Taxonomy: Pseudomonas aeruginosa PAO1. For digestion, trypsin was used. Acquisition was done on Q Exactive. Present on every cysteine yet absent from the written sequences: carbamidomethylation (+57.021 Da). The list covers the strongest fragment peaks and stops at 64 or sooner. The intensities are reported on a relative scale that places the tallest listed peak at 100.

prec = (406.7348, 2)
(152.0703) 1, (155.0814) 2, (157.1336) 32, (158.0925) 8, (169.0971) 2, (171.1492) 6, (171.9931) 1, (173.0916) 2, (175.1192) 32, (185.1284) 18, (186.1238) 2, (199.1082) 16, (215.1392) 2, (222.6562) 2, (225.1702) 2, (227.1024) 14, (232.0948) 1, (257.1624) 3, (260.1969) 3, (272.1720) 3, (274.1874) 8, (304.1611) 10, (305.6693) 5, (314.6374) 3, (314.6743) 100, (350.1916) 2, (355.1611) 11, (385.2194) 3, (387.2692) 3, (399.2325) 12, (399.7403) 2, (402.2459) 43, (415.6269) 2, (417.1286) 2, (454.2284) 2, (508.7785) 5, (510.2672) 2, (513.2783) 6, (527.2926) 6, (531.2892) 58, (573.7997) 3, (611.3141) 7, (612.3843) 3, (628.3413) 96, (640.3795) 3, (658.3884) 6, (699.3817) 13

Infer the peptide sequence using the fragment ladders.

The neutral mass of the precursor (m/z 406.7348, 2+) is 811.455 Da.

y series, C-terminal end first, starting from the mass of water plus a proton (19.018):
y1 175.1192: +156.1014 = R
y2 274.1874: +99.0682 = V
y3 402.2459: +128.0585 = Q
y4 531.2892: +129.0433 = E
y5 628.3413: +97.0521 = P
y6 699.3817: +71.0404 = A
Step from the last y ion to MH+: 113.08 = L/I

The peptide matched here is IAPEQVR; its mass is calculated as 811.455 Da. The mass differences alone cannot distinguish L from I.

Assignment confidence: 99%
Labelled peaks: 175.1192: y1, 274.1874: y2, 402.2459: y3, 531.2892: y4, 628.3413: y5, 314.6743: y5^2+, 699.3817: y6, 350.1916: y6^2+, 185.1284: b2, 158.0925: y1-NH3, 257.1624: y2-NH3, 385.2194: y3-NH3, 513.2783: y4-H2O, 611.3141: y5-NH3, 305.6693: y5-H2O^2+, 157.1336: a2, 169.0971: int. AP, 199.1082: int. PE-CO, 227.1024: int. PE, 355.1611: int. PEQ, 454.2284: int. PEQV